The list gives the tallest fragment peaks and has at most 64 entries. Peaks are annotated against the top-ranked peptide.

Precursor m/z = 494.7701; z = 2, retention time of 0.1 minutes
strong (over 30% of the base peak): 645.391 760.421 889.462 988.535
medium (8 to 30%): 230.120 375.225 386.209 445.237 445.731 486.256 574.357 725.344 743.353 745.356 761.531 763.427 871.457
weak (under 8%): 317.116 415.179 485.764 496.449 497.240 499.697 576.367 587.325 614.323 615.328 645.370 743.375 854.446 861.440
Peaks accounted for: 375.225 = y3, 574.357 = y5, 645.391 = y6, 760.421 = y7, 889.462 = y8, 445.237 = y8^2+, 415.179 = b4, 614.323 = b6, 743.353 = b7, 871.457 = y8-18, 725.344 = b7-18, 485.764 = precursor-18^2+, 486.256 = precursor-17^2+, 988.535 = precursor
Hits:
1. VEDAAKEVK (confidence 99%)
Mods: none
Precursor error: +2.0 ppm
Share of listed intensity explained: 73%
Bonds covered: 6 of 8
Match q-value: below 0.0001
Source protein: Lipoprotein (BKM63_09630, A0A1J7BT76)
Location: 65-73
Order not shown by the fragments: A5-K6, V8-K9

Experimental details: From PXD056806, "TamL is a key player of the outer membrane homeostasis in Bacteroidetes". The biological source of the sample is Flavobacterium johnsoniae. Sample conditions: medium: CYE medium. The protein sample was treated with trypsin for digestion. Mass spectrometer used: timsTOF Pro.